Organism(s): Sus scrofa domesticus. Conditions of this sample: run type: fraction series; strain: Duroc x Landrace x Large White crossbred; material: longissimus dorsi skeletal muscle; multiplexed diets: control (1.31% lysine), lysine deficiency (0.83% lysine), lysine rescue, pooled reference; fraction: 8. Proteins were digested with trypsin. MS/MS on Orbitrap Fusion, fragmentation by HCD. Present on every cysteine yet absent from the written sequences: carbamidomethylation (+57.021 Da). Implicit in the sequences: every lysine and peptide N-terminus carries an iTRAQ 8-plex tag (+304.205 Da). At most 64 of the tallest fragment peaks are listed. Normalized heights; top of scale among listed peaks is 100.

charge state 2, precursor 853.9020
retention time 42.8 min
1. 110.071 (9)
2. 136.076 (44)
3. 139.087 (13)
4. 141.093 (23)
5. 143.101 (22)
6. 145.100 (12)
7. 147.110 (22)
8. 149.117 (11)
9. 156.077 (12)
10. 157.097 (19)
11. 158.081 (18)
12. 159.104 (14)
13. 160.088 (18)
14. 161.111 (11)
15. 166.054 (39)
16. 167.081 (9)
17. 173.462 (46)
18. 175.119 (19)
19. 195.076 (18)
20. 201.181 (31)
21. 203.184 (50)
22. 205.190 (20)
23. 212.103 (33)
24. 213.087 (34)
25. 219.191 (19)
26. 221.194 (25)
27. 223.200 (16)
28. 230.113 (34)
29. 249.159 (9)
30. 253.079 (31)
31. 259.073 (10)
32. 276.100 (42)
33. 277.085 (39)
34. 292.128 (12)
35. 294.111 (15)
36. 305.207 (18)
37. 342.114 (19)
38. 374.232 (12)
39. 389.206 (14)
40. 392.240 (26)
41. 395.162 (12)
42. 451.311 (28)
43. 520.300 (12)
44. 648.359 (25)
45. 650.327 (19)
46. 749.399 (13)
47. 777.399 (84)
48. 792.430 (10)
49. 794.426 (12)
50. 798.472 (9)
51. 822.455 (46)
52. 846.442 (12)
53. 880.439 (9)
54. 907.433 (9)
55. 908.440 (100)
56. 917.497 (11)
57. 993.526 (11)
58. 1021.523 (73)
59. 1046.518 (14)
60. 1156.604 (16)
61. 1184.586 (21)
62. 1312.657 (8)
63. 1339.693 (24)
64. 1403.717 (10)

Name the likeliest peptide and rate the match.
SQQEMLYQTQM[Oxidation]
How sure: 99%
Alternatives: nothing close

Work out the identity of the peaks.
ion	m/z
imm(Y)	136.08
y1	166.05
y2-CH4SO	230.11
y2-H2O	276.10
y2-NH3	277.09
y2	294.11
b1	392.24
y3	395.16
b2	520.30
b3	648.36
b4	777.40
b5	908.44
a6	993.53
b6	1021.52
b7	1184.59
b8	1312.66

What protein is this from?
Titin (A0A8D0P1X1), residues 1138 to 1148 (shared; other genes: 31).

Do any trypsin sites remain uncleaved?
Zero.

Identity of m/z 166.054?
The ion y1 gives the peak at m/z 166.054; it corresponds to the last residue (M), charge 1+.